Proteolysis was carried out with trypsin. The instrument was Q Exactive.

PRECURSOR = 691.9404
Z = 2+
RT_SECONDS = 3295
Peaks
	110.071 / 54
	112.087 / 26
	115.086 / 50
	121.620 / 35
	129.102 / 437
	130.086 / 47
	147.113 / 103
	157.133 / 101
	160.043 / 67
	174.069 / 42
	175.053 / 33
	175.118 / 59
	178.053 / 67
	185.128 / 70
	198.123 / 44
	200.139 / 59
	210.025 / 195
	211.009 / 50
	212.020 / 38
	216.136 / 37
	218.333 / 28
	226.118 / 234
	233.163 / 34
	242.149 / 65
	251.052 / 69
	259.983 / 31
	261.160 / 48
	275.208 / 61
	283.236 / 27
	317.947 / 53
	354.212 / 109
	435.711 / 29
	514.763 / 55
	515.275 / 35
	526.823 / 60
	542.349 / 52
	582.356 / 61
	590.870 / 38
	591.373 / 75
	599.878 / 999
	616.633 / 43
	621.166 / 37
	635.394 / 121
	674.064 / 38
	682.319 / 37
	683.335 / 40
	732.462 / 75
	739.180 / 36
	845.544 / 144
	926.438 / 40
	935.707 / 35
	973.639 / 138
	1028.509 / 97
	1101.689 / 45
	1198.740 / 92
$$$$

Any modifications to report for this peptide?
No, none to report.

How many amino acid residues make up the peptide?
Length: 13 residues.

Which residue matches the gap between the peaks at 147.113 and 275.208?
The observed gap, 128.095, agrees with the residue mass of lysine (K), 128.095.

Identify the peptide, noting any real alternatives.
LAPQKLSVGTLKK, 0.99

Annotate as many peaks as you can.
129.102: y1-H2O, 130.086: y1-NH3, 147.113: y1, 157.133: a2, 185.128: b2, 198.123: int PQ-CO, 226.118: int PQ, 275.208: y2, 354.212: int PQK, 542.349: y10-H2O²⁺, 590.870: y11-H2O²⁺, 599.878: y11²⁺, 635.394: y12²⁺, 732.462: y7, 845.544: y8, 973.639: y9, 1101.689: y10, 1198.740: y11